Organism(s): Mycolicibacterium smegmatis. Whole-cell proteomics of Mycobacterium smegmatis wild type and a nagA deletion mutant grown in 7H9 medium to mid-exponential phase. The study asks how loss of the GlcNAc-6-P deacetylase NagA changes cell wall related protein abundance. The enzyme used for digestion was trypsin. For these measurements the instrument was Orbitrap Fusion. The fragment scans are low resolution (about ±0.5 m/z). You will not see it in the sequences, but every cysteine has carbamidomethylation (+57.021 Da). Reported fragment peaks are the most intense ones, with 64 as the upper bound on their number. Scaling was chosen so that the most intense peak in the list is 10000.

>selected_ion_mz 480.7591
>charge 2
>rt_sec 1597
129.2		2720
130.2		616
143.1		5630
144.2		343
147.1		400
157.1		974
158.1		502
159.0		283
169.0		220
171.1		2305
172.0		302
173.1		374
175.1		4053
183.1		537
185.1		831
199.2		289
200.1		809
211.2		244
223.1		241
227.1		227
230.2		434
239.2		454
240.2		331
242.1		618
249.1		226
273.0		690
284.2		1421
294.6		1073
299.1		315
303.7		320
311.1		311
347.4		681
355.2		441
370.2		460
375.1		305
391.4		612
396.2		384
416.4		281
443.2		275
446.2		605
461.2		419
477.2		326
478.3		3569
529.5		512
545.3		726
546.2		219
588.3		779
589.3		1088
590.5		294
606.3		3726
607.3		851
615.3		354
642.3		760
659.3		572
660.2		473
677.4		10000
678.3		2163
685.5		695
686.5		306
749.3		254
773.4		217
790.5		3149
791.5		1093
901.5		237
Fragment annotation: 175.1 = y(1); 391.4 = y(3); 478.3 = y(4); 606.3 = y(5); 677.4 = y(6); 790.5 = y(7); 171.1 = b(2); 284.2 = b(3); 355.2 = b(4); 157.1 = y(1)-H2O; 461.2 = y(4)-NH3; 588.3 = y(5)-H2O; 589.3 = y(5)-NH3; 294.6 = y(5)-H2O(2+); 659.3 = y(6)-H2O; 773.4 = y(7)-NH3; 143.1 = a(2); 590.5 = y(5)-NH3 iso1; 607.3 = y(5) iso1; 678.3 = y(6) iso1; 791.5 = y(7) iso1
Candidate: GLIAQSTDR - near certain
Calculated mass: 959.5036 Da | Precursor mass error: +0.0 ppm | Intensity explained: 68% | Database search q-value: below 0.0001 | Protein: Tyrosine--tRNA ligase (tyrS, A0QYR4) | Position in protein: 20-28 | Species: Mycolicibacterium smegmatis | Observed mass: 959.504 Da | Stretches of unproven order: G1-L2, T7-D8